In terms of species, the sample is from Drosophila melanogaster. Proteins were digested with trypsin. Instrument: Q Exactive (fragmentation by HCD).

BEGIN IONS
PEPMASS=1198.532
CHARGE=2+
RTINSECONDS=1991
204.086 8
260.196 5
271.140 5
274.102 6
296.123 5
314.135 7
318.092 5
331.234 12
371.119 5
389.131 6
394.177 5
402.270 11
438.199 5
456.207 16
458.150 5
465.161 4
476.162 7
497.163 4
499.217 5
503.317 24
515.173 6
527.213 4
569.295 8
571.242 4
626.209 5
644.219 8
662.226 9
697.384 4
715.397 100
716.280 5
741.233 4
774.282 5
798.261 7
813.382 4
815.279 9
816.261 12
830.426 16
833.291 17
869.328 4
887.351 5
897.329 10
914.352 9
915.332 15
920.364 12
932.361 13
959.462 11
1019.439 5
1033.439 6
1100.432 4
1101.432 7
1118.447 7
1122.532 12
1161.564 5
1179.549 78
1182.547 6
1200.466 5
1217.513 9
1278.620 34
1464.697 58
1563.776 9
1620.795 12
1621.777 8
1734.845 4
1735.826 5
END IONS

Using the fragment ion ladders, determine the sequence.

The precursor, m/z 1198.532 with charge state 2+, has neutral mass 2395.049 Da.

From the C-terminus, the y series, with water plus one proton (19.018) as its origin:
y2 260.196: +241.178 = possibly K + L/I
y3 331.234: +71.038 = A
y4 402.270: +71.036 = A
y5 503.317: +101.047 = T
y7 715.397: +212.080 = possibly D + P
y8 830.426: +115.029 = D
y9 959.462: +129.036 = E
y10 1122.532: +163.070 = Y
y11 1179.549: +57.017 = G
y12 1278.620: +99.071 = V
y13 1464.697: +186.077 = W
y14 1563.776: +99.079 = V
y15 1620.795: +57.019 = G
y16 1734.845: +114.050 = N
Difference between MH+ and the last y ion: 661.21 = residues left unassigned

From a start of one proton (1.007), the b ions read from the N-terminal end:
b? 274.102: +273.095 = possibly S + W
b? 389.131: +115.029 = D
b? 476.162: +87.031 = S
b? 662.226: +186.064 = possibly W, or A + D, or E + G
b? 833.291: +171.065 = possibly G + N
b? 932.361: +99.070 = V
b? 1118.447: +186.086 = W
b? 1217.513: +99.066 = V

Partial sequence: {273.095}DS{186.064}NGVWVGYED{212.080}TAA{241.178}.

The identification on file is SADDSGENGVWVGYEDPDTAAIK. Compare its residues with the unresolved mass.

273.095: SAD, 273.096 by calculation
186.064: GE, 186.064 by calculation
212.080: PD, 212.080 by calculation
241.178: IK, 241.179 by calculation
The whole peptide comes to 2395.045 Da, against 2395.049 measured.

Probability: 0.99
Identified fragments: y2 +IK at 260.196; y3 +A at 331.234; y4 +A at 402.270; y5 +T at 503.317; y7 +PD at 715.397; y8 +D at 830.426; y9 +E at 959.462; y10 +Y at 1122.532; y11 +G at 1179.549; y12 +V at 1278.620; y13 +W at 1464.697; y14 +V at 1563.776; y15 +G at 1620.795; y16 +N at 1734.845; b3 +SAD at 274.102; b4 +D at 389.131; b5 +S at 476.162; b7 +GE at 662.226; b9 +NG at 833.291; b10 +V at 932.361; b11 +W at 1118.447; b12 +V at 1217.513; y7-H2O at 697.384; b4-H2O at 371.119; b5-H2O at 458.150; b6-H2O at 515.173; b7-H2O at 644.219; b9-H2O at 815.279; b9-NH3 at 816.261; b10-H2O at 914.352; b10-NH3 at 915.332; b11-H2O at 1100.432; b12-NH3 at 1200.466; internal NGV at 271.140; internal PDT-H2O at 296.123; internal PDT at 314.135; internal DDS at 318.092; internal PDTAA at 456.207; internal GYED at 465.161; internal PDTAAI at 569.295